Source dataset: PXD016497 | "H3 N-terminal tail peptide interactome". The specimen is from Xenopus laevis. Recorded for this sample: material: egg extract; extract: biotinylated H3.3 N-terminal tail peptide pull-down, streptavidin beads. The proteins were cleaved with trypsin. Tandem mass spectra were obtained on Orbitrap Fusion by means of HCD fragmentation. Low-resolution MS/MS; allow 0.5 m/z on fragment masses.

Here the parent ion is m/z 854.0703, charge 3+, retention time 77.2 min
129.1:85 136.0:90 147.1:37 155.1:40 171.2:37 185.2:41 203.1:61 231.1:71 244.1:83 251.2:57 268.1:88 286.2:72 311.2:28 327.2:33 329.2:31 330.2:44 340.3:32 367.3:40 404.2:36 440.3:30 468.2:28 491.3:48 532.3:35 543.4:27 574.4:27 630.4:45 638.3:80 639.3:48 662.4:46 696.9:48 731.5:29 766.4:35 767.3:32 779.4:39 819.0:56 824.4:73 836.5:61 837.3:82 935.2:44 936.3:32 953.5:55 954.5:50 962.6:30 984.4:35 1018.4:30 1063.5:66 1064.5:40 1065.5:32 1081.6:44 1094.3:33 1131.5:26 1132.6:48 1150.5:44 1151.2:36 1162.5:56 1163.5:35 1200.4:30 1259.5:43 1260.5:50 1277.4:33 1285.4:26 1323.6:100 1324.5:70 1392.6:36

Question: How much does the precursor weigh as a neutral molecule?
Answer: 2559.189 Da, calculated as (m/z − 1.00728) × 3.

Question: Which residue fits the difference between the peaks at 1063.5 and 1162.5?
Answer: The gap comes to 99.0. The residue that fits is valine (V), residue mass 99.1.

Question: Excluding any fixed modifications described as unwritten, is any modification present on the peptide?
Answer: No modifications to list.

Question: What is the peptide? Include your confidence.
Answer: MFTFDHVANVDTTQESVFSSVAK, 99%

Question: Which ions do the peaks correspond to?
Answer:
638.3  y6
824.4  y8
1063.5  b9
251.2  a2
1162.5  b10
953.5  y9
491.3  y5
1081.6  y10
1064.5  b9 iso1
779.4  b6
147.1  y1
404.2  y4
1163.5  b10 iso1
532.3  b9++
731.5  b13-H2O++
468.2  y9-H2O++

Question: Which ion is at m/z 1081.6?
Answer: The m/z 1081.6 peak is y10, meaning the last 10 residues (QESVFSSVAK), charge 1+.

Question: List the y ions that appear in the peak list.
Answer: y1, y4, y5, y6, y8, y9 and y10.